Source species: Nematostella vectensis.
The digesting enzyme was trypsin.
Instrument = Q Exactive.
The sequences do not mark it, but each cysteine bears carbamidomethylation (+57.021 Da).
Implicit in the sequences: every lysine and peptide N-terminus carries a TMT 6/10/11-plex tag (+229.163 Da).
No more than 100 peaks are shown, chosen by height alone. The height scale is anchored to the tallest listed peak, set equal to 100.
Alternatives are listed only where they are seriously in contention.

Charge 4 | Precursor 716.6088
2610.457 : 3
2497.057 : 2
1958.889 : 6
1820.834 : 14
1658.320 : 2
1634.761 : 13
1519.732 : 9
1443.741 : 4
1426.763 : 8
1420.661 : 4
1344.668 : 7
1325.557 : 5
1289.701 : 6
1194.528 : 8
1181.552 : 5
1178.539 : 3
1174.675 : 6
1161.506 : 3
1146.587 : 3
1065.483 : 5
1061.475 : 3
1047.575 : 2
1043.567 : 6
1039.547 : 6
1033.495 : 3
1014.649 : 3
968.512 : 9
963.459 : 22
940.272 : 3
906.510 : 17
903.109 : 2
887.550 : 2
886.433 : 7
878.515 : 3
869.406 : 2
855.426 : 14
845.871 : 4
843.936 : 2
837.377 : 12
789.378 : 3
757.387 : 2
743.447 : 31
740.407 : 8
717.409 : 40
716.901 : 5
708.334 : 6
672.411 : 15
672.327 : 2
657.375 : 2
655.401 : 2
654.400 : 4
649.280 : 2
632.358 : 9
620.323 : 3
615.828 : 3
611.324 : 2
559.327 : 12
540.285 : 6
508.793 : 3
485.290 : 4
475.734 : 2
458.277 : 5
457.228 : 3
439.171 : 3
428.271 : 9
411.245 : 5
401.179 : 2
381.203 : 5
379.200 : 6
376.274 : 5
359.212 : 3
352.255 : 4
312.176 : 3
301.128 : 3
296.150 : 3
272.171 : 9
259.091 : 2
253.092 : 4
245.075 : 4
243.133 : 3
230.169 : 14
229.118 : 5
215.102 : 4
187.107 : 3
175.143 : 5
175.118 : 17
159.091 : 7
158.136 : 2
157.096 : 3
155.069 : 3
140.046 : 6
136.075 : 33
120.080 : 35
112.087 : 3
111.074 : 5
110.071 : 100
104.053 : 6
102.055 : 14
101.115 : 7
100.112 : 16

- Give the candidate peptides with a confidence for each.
  EVTLAYHWDVLEYEEEAERPR
Confidence: 99%

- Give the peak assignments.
  102.055 [imm(E)] | 110.071 [imm(H)] | 111.074 [imm(H) M+1] | 112.087 [imm(R-NH3)] | 136.075 [imm(Y)] | 159.091 [imm(W)] | 175.118 [y1] | 187.107 [DV-CO internal] | 215.102 [DV internal] | 230.169 [cleaved tag] | 243.133 [LE internal] | 259.091 [EE internal] | 272.171 [y2] | 296.150 [y7 3+] | 301.128 [YH internal] | 359.212 [b1] | 379.200 [y6 2+] | 401.179 [WDV internal] | 411.245 [y3-NH3] | 428.271 [y3] | 439.171 [HWD internal] | 457.228 [DVLE internal] | 458.277 [b2] | 540.285 [y4-NH3] | 559.327 [b3] | 611.324 [y5-NH3] | 654.400 [b4-H2O] | 655.401 [b4-H2O M+1] | 672.411 [b4] | 743.447 [b5] | 757.387 [y6] | 869.406 [y7-NH3] | 878.515 [a6] | 886.433 [y7] | 906.510 [b6] | 1043.567 [b7] | 1161.506 [y9-NH3] | 1178.539 [y9] | 1344.668 [b9] | 1420.661 [y11] | 1443.741 [b10] | 1519.732 [y12] | 1634.761 [y13] | 1820.834 [y14]

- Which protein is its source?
  Anoctamin (NEMVEDRAFT_v1g79192, A7REV0), residues 330 to 350.